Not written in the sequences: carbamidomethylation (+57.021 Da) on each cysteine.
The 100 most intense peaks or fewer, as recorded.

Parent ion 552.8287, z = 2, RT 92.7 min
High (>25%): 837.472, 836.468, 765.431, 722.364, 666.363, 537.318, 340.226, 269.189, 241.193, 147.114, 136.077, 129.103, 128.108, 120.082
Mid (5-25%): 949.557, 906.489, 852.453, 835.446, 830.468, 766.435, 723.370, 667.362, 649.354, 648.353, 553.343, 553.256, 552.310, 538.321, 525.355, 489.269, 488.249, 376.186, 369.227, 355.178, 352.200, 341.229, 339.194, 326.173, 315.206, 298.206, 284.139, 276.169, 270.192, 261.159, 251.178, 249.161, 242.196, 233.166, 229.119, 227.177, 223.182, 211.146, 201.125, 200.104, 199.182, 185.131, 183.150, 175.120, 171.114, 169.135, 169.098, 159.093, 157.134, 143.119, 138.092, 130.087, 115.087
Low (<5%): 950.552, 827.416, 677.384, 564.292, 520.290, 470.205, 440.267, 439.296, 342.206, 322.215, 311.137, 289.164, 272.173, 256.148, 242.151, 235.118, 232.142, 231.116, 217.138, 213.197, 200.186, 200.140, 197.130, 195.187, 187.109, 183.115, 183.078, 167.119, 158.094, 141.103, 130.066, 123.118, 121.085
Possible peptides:
#1 (ac)-LLAVEPAPPR [80%]
Ions assigned: 128.11: a(1); 141.10: int PA-CO; 143.12: int AV-CO; 157.13: int LA-CO; 158.09: y(1)-NH3; 169.10: int PA; 171.11: int AV; 175.12: y(1); 185.13: int LA; 201.13: int VE-CO; 229.12: int VE; 241.19: a(2); 242.20: a(2) M+1; 251.18: b(2)-H2O; 269.19: b(2); 270.19: b(2) M+1; 272.17: y(2); 322.22: b(3)-H2O; 326.17: int VEP; 340.23: b(3); 341.23: b(3) M+1; 352.20: y(3)-NH3; 369.23: y(3); 439.30: b(4); 440.27: y(4); 520.29: y(5)-NH3; 537.32: y(5); 538.32: y(5) M+1; 648.35: y(6)-H2O; 649.35: y(6)-H2O M+1; 666.36: y(6); 667.36: y(6) M+1; 765.43: y(7); 766.44: y(7) M+1; 836.47: y(8); 837.47: y(8) M+1; 949.56: y(9); 950.55: y(9) M+1

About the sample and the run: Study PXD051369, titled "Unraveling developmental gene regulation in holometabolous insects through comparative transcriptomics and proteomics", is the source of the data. Sample organism: Bombyx mori. Proteins were digested with trypsin. Instrument = Orbitrap Exploris 480; fragmentation = HCD.